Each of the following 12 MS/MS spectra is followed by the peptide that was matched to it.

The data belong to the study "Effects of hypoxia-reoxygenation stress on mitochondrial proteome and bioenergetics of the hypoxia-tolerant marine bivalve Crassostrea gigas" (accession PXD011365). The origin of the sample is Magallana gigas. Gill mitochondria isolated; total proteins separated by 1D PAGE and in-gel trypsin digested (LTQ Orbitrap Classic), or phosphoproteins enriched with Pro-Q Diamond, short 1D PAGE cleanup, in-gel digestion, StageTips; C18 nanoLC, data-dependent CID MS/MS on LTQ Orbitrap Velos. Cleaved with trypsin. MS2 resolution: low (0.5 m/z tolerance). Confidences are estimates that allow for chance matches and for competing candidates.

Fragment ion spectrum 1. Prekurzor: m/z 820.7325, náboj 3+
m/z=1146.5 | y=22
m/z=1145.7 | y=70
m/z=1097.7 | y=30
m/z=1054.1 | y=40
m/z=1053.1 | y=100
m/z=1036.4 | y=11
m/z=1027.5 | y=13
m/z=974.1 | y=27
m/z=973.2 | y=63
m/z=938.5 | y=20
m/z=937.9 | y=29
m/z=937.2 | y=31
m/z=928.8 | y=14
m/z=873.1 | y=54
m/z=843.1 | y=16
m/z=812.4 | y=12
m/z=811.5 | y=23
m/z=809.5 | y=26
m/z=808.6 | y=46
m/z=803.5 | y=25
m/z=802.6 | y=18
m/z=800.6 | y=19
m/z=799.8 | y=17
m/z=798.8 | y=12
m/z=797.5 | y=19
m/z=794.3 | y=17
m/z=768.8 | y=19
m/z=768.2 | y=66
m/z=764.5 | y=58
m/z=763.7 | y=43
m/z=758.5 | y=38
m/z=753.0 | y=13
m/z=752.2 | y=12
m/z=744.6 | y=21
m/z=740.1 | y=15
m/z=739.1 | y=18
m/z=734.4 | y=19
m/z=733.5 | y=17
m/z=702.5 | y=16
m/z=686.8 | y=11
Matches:
1) AVGQC[Carbamidomethyl]AEEQDNMVIIDKLDGVR: 90%
Modifications: carbamidomethylation on C5; Calculated mass: 2459.1785 Da; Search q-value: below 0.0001; Order not fixed by the main ion series: A1-V2, G3-Q4, N11-I15, D16-R22
Fragment assignments: 686.8 (y12^2) | 744.6 (y13^2) | 764.5 (b14-H2O^2 or y20^3) | 802.6 (y7) | 808.6 (y14^2) | 873.1 (y15^2) | 937.2 (y16^2) | 973.2 (y17^2) | 1053.1 (y18^2) | 1145.7 (y20^2)

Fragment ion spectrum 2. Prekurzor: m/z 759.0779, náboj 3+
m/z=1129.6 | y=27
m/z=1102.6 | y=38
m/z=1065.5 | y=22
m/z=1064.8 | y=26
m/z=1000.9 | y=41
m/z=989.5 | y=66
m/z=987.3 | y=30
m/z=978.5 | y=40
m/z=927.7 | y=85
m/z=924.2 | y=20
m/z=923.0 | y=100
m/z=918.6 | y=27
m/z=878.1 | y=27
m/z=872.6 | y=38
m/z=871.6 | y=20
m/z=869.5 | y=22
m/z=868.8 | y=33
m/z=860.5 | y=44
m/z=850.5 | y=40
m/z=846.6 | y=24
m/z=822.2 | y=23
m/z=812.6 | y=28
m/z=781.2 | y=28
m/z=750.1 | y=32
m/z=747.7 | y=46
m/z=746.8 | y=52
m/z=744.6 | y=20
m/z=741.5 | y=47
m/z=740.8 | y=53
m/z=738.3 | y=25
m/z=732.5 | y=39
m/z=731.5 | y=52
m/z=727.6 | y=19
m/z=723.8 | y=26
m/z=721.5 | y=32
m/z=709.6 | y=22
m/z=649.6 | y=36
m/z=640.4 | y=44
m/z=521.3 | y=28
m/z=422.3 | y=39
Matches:
1) VVQVGDKDIETIQESIVFQK: 90%
Modifications: none; Calculated mass: 2274.2107 Da; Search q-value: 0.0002; Order not fixed by the main ion series: V1-I12, S15-I16, Q19-K20
Fragment assignments: 422.3 (y3) | 521.3 (y4) | 649.6 (b12^2) | 721.5 (y6) | 812.6 (b15-H2O^2) | 850.5 (y7) | 878.1 (b16^2) | 918.6 (b17-H2O^2) | 927.7 (b17^2) | 978.5 (y8) | 1000.9 (b18^2) | 1065.5 (b19^2 or b10-H2O)

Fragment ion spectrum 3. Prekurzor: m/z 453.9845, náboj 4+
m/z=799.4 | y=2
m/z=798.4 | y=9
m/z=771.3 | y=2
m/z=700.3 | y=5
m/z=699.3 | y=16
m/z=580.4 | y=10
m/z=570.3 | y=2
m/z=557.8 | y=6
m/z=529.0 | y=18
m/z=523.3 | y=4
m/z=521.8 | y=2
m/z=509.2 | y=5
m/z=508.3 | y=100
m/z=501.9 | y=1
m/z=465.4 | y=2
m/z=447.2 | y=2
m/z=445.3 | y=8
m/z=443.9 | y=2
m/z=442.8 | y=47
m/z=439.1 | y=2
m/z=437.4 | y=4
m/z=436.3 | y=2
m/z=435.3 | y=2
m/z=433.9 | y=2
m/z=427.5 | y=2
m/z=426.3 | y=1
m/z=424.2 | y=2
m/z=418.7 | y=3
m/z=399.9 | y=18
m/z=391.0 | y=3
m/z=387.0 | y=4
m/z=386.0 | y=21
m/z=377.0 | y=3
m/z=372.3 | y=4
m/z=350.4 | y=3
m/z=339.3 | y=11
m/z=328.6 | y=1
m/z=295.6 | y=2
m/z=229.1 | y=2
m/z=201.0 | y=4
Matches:
1) DLKLDNVMLDSDGHIK: 90%
Modifications: none; Calculated mass: 1811.9087 Da; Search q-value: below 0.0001; Order not fixed by the main ion series: D1-L2, K3-N6, D10-K16
Fragment assignments: 201.0 (a2) | 229.1 (b2) | 295.6 (y8^3) | 339.3 (y9^3 or b3-H2O) | 350.4 (b6^2) | 372.3 (y10^3) | 386.0 (y7^2) | 399.9 (b7^2) | 436.3 (y4-H2O) | 442.8 (y8^2) | 508.3 (y9^2) | 529.0 (y14^3) | 557.8 (y10^2) | 699.3 (b6) | 700.3 (b6 M+1) | 798.4 (b7) | 799.4 (b7 M+1)

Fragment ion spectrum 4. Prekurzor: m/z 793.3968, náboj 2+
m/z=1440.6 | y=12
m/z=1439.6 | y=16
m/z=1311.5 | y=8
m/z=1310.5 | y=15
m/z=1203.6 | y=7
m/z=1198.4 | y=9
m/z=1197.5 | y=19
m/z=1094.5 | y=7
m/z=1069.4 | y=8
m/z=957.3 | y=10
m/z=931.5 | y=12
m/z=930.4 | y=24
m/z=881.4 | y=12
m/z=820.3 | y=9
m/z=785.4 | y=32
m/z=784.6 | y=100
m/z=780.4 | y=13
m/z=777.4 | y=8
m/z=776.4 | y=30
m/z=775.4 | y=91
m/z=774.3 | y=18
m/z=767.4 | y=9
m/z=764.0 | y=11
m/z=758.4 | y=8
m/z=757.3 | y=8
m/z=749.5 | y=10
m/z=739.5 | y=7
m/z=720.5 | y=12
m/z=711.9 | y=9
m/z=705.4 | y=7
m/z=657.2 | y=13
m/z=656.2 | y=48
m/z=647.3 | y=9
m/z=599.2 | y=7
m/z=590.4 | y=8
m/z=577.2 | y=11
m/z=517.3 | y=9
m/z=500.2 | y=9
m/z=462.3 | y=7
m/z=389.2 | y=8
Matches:
1) RPEGSEPQSTQLEK: 99%
Modifications: none; Calculated mass: 1584.7744 Da; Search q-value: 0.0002; Order not fixed by the main ion series: R1-E3, G4-E6, P7-Q8, S9-T10
Fragment assignments: 389.2 (y3) | 500.2 (y4-NH3) | 517.3 (y4) | 590.4 (b11-H2O^2) | 599.2 (b11^2) | 656.2 (b6) | 657.2 (b6 M+1) | 705.4 (y6) | 720.5 (b13^2) | 784.6 (p-H2O^2) | 881.4 (b8) | 930.4 (y8) | 931.5 (y8 M+1) | 1069.4 (b10) | 1197.5 (b11) | 1198.4 (b11 M+1) | 1203.6 (y11) | 1310.5 (b12) | 1311.5 (b12 M+1) | 1439.6 (b13) | 1440.6 (b13 M+1)

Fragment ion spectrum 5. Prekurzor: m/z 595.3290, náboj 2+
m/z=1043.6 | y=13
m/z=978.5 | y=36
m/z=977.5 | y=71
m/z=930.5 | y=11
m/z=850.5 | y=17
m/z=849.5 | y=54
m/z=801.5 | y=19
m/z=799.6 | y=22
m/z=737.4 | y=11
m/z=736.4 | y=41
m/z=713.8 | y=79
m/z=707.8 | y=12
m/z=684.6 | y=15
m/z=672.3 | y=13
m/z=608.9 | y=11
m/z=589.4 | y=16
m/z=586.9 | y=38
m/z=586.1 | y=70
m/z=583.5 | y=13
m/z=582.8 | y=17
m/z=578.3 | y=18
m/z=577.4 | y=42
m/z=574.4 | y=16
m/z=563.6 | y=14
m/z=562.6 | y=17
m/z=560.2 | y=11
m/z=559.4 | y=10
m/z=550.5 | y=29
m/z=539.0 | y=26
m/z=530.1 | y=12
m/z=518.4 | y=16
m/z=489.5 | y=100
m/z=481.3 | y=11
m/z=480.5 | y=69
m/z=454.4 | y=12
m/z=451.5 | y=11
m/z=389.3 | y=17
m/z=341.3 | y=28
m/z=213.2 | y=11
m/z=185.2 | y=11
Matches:
1) IVQIM[Oxidation]AEELK: 99%
Modifications: oxidation on M5; Calculated mass: 1188.6424 Da; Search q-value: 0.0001; Order not fixed by the main ion series: none
Fragment assignments: 185.2 (a2) | 213.2 (b2) | 341.3 (b3) | 389.3 (y3) | 454.4 (b4) | 480.5 (y8-H2O^2) | 489.5 (y8^2) | 518.4 (y4) | 539.0 (y9^2) | 583.5 (b5-H2O) | 586.1 (p-H2O^2) | 589.4 (y5) | 736.4 (y6) | 737.4 (y6 M+1) | 801.5 (b7) | 849.5 (y7) | 850.5 (y7 M+1) | 930.5 (b8) | 977.5 (y8) | 978.5 (y8 M+1) | 1043.6 (b9)

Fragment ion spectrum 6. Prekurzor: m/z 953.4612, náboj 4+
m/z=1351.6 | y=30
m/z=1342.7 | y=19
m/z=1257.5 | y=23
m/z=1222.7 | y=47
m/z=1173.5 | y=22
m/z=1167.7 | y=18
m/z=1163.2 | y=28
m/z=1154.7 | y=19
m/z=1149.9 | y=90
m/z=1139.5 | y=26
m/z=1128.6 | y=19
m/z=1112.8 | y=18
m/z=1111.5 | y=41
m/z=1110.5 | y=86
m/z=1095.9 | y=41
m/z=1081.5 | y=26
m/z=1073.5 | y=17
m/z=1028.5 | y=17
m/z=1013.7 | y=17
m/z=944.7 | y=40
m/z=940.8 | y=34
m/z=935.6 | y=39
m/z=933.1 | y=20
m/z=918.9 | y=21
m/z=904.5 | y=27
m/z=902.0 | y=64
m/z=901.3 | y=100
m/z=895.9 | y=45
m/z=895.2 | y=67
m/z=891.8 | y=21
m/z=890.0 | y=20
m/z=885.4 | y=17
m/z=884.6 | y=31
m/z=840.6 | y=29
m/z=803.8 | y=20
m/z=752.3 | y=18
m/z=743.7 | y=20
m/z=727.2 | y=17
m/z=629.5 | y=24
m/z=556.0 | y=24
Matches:
1) QM[Oxidation]PVHYGSQDLHFVTISSPLATQM[Oxidation]PQASGAAYAFK: 90%
Modifications: oxidation on M2 and oxidation on M24; Calculated mass: 3809.8182 Da; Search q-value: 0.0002; Order not fixed by the main ion series: Q1-T15, P19-L20, T22-Q23, P25-S28, G29-Y32, A33-K35
Fragment assignments: 556.0 (y11^2) | 629.5 (y12^2) | 727.2 (y7) | 752.3 (b20^3) | 884.6 (y17^2) | 901.3 (b24^3) | 918.9 (y18-H2O^2) | 935.6 (b16^2) | 1013.7 (b18-H2O^2 or y10) | 1028.5 (y20^2) | 1110.5 (y11) | 1111.5 (y11 M+1) | 1149.9 (b32^3) | 1163.2 (b21^2) | 1173.5 (b33^3 or y33-H2O^3) | 1257.5 (y12) | 1351.6 (b24^2)

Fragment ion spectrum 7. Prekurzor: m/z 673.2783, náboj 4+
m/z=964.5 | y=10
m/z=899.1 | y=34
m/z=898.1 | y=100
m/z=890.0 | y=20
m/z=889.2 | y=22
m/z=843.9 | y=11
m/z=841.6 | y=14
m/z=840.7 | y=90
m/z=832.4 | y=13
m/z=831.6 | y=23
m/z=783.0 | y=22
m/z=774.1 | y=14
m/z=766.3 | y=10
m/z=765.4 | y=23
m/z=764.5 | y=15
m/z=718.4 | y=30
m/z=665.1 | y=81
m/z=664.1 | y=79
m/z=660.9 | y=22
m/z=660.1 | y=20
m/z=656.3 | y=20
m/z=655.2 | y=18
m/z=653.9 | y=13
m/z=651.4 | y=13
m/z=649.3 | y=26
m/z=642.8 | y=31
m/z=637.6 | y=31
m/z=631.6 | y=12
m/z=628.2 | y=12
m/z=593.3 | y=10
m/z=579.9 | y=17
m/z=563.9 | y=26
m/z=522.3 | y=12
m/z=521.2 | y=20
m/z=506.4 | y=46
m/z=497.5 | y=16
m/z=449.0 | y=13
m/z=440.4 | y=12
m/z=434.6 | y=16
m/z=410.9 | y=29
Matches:
1) YSRDENMDDEEKWNNDQSASEK: 99%
Modifications: none; Calculated mass: 2689.0834 Da; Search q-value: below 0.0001; Order not fixed by the main ion series: Y1-E5, K12-N15, S18-K22
Fragment assignments: 449.0 (b7^2) | 506.4 (b8^2) | 521.2 (y5) | 563.9 (b9^2) | 642.8 (y16^3) | 649.3 (y6) | 651.4 (b5) | 653.9 (y11^2) | 718.4 (y12^2) | 764.5 (y7) | 765.4 (b6) | 766.3 (b6 M+1) | 783.0 (y13^2) | 840.7 (y14^2) | 898.1 (y15^2)

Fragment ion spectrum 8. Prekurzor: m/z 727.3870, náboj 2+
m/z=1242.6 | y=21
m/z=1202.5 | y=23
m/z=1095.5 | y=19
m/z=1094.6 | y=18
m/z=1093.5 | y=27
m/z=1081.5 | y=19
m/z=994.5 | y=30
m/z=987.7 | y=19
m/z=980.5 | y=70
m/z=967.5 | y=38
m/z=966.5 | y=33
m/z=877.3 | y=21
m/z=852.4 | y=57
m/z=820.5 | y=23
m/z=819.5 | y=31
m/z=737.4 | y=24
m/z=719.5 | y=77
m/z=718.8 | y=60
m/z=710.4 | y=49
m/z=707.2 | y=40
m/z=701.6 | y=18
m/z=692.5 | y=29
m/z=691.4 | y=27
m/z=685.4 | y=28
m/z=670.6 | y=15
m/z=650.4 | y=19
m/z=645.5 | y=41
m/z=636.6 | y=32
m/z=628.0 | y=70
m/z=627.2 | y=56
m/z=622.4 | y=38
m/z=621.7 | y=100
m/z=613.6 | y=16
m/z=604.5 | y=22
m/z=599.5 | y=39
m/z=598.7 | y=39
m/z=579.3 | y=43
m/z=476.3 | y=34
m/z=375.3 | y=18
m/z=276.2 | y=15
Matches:
1) LVFQFQSQSLEK: 99%
Modifications: none; Calculated mass: 1452.7613 Da; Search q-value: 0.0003; Order not fixed by the main ion series: L1-V2, F3-Q4, S9-L10, E11-K12
Fragment assignments: 276.2 (y2) | 476.3 (y4) | 604.5 (y5) | 621.7 (y10^2) | 691.4 (y6) | 718.8 (p-H2O^2) | 819.5 (y7) | 966.5 (y8)

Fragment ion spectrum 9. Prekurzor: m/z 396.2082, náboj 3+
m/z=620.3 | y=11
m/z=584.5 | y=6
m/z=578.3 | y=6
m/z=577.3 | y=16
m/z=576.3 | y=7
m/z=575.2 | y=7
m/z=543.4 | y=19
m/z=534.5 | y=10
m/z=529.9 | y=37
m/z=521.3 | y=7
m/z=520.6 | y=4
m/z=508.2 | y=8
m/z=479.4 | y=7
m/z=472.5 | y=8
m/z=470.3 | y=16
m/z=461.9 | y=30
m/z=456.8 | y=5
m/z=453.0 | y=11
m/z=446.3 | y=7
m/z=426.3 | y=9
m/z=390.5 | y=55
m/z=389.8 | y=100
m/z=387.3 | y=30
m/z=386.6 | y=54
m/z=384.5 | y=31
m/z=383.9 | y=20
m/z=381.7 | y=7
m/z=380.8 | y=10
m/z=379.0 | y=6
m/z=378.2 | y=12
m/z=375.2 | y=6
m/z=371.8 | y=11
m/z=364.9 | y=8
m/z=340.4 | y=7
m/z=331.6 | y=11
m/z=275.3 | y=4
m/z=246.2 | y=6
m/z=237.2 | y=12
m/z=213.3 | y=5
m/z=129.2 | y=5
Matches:
1) TYKDQFEKK: 90%
Modifications: none; Calculated mass: 1185.6030 Da; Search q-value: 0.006; Order not fixed by the main ion series: K3-D4, Q5-E7
Fragment assignments: 237.2 (a2) | 275.3 (y2) | 340.4 (y5^2) | 375.2 (b3-H2O) | 453.0 (y7-H2O^2) | 456.8 (b7^2) | 461.9 (y7^2) | 508.2 (b4) | 543.4 (y8^2)

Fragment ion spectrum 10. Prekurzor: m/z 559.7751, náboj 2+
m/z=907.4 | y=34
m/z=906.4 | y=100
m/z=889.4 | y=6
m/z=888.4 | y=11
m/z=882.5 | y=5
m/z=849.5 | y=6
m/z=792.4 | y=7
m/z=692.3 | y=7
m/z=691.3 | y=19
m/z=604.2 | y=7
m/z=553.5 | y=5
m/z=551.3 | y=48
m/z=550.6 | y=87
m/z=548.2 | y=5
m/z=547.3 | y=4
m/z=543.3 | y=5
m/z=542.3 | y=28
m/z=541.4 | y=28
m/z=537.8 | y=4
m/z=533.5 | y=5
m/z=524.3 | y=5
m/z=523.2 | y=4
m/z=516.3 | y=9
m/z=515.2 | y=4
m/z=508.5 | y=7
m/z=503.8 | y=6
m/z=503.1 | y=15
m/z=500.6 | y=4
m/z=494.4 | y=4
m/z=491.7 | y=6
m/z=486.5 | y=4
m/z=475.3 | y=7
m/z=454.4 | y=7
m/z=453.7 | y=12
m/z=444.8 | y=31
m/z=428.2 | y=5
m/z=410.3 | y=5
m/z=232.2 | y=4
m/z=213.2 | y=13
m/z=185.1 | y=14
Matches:
1) LVGGTSENEGR: 99%
Modifications: none; Calculated mass: 1117.5364 Da; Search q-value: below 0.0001; Order not fixed by the main ion series: N8-E9, G10-R11
Fragment assignments: 185.1 (a2) | 213.2 (b2) | 232.2 (y2) | 410.3 (b5-H2O) | 428.2 (b5) | 444.8 (y9-H2O^2) | 453.7 (y9^2) | 475.3 (y4) | 503.1 (y10^2) | 515.2 (b6) | 550.6 (p-H2O^2) | 604.2 (y5) | 691.3 (y6) | 692.3 (y6 M+1) | 792.4 (y7) | 849.5 (y8) | 888.4 (y9-H2O) | 906.4 (y9) | 907.4 (y9 M+1)

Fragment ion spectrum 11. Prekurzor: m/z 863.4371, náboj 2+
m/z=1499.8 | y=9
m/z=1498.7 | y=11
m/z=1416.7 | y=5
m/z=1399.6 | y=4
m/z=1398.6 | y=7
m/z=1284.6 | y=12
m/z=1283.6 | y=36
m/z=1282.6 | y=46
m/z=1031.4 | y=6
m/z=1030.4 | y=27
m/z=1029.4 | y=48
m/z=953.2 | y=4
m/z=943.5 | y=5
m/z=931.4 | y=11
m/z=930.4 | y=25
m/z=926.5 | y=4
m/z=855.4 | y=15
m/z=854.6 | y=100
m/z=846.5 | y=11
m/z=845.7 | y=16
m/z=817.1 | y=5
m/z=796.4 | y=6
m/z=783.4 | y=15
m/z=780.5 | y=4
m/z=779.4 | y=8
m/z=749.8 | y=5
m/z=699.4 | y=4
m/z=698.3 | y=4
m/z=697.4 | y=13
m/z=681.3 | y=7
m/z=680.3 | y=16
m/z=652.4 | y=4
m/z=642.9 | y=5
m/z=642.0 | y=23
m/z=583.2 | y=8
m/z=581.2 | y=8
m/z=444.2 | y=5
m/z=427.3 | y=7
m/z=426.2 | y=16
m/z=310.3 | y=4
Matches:
1) QVTDPGVVFSLTGDYK: 99%
Modifications: none; Calculated mass: 1724.8621 Da; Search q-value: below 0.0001; Order not fixed by the main ion series: Q1-V2, T3-D4, P5-V7, S10-L11, T12-D14, Y15-K16
Fragment assignments: 310.3 (y2) | 426.2 (b4-H2O) | 444.2 (b4) | 581.2 (b6-NH3) | 583.2 (y5) | 642.0 (y12^2) | 680.3 (b7-NH3) | 681.3 (b7-NH3 M+1) | 697.4 (b7) | 698.3 (b7 M+1) | 749.8 (y14^2) | 779.4 (b8-NH3) | 780.5 (b8-NH3 M+1) | 783.4 (y7) | 796.4 (b8) | 854.6 (p-H2O^2) | 926.5 (b9-NH3) | 930.4 (y8) | 931.4 (y8 M+1) | 943.5 (b9) | 1029.4 (y9) | 1282.6 (y12) | 1283.6 (y12 M+1) | 1398.6 (b14-H2O) | 1416.7 (b14) | 1498.7 (y14) | 1499.8 (y14 M+1)

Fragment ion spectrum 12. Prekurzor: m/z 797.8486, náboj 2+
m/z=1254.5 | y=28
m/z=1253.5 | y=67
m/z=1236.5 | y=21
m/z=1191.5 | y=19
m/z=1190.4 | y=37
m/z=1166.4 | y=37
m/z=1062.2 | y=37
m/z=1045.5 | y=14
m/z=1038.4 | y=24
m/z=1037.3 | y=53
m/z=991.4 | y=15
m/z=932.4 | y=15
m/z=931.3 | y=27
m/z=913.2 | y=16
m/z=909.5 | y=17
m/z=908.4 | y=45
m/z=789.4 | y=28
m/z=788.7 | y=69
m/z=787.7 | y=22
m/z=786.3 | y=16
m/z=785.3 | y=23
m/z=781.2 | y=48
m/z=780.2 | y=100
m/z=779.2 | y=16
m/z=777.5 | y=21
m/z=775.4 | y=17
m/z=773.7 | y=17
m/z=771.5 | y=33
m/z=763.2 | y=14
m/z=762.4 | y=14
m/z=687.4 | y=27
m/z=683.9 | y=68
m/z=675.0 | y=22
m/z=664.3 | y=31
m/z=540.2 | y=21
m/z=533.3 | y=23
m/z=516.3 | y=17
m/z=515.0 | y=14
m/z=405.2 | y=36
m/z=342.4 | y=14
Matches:
1) DLLSEEDEMQSNGK: 99%
Modifications: none; Calculated mass: 1593.6828 Da; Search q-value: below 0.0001; Order not fixed by the main ion series: D1-L2, D7-E8, S11-K14
Fragment assignments: 342.4 (b3) | 405.2 (y4) | 516.3 (y5-NH3) | 533.3 (y5) | 540.2 (b5-H2O) | 664.3 (y6) | 675.0 (y12-H2O^2) | 683.9 (y12^2) | 687.4 (b6) | 788.7 (p-H2O^2) | 908.4 (y8) | 909.5 (y8 M+1) | 931.3 (b8) | 932.4 (b8 M+1) | 1037.3 (y9) | 1038.4 (y9 M+1) | 1166.4 (y10) | 1190.4 (b10) | 1191.5 (b10 M+1) | 1236.5 (y11-NH3) | 1253.5 (y11) | 1254.5 (y11 M+1)